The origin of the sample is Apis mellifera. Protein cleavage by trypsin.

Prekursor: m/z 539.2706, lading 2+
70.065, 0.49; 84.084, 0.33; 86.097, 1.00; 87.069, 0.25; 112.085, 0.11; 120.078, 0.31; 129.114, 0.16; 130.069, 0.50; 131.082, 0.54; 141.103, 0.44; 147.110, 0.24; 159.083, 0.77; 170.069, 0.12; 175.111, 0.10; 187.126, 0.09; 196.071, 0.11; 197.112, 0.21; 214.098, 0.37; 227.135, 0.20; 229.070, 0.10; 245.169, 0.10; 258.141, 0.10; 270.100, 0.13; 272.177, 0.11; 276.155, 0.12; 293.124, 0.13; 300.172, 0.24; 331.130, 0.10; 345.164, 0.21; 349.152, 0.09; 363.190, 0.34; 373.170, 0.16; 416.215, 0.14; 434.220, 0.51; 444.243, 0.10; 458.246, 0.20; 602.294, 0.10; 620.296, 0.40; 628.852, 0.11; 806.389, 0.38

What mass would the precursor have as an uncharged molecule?
The m/z less the proton mass (1.00728), all multiplied by 2, is 1076.527 Da.

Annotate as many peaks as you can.
147.11: y1 +K
276.16: y2 +E
363.19: y3 +S
434.22: y4 +A
620.30: y5 +W
806.39: y6 +W
458.25: b4
258.14: y2-H2O
345.16: y3-H2O
416.22: y4-H2O
602.29: y5-H2O
131.08: a2
272.18: internal-LW-CO
300.17: internal-LW
373.17: internal-WW
86.10: imm L/I

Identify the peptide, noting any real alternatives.
SALWWASEK - very high

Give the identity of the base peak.
m/z 86.097 represents imm L/I, namely the immonium ion of leucine or isoleucine.

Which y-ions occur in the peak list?
y1, y2, y3, y4, y5 and y6.